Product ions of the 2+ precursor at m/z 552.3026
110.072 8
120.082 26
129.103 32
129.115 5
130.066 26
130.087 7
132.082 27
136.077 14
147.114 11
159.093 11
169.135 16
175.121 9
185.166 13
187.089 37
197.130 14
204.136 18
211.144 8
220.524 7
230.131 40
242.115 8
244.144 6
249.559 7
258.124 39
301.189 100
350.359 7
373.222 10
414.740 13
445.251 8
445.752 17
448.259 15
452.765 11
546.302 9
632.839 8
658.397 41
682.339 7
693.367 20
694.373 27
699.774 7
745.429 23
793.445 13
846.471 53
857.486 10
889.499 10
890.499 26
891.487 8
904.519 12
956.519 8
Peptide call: AWTSPLFPGK
Estimated confidence: 99%
Modified residues: none; Formula: C54H78N12O13; Calculated mass: 1102.5811 Da; Intensity explained: 52%; Backbone bonds with an ion: 7 of 9; Taxon: Acididesulfobacillus acetoxydans
Ion assignments:
301.189	y3
846.471	y8
658.397	y6
230.131	a2
258.124	b2
129.103	y1-H2O
120.082	imm(F)
745.429	y7
204.136	y2
448.259	y4
414.740	y8-H2O++
147.114	y1
159.093	imm(W)
373.222	y7++
211.144	internal-PL
130.087	y1-NH3

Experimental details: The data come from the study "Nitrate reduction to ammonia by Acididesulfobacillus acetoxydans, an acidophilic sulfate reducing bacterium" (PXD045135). Sample organism: Acididesulfobacillus acetoxydans. Conditions of this sample: strain: DSM 29876; material: cells; medium: anoxic basal medium with glycerol and yeast extract; time: mid-exponential phase; treatment: sulfate as electron acceptor (20 mM sulfate). Proteolysis: trypsin. Run on Orbitrap Exploris 480, fragmented with HCD.